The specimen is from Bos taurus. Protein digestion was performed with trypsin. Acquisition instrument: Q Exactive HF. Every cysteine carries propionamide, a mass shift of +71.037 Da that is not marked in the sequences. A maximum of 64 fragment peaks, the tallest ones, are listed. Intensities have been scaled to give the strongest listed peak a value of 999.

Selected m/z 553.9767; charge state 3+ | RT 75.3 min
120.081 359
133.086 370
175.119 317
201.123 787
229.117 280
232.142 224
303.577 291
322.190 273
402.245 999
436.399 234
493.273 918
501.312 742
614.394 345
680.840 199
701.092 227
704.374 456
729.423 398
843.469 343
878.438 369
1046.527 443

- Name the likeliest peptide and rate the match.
  HELLPNLNDLVAVGR [0.99]

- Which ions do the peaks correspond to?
  m/z 175.119: y1
m/z 201.123: internal-DL-CO
m/z 229.117: internal-DL
m/z 232.142: y2
m/z 402.245: y4
m/z 493.273: b4
m/z 501.312: y5
m/z 614.394: y6
m/z 704.374: b6
m/z 729.423: y7
m/z 843.469: y8
m/z 1046.527: b9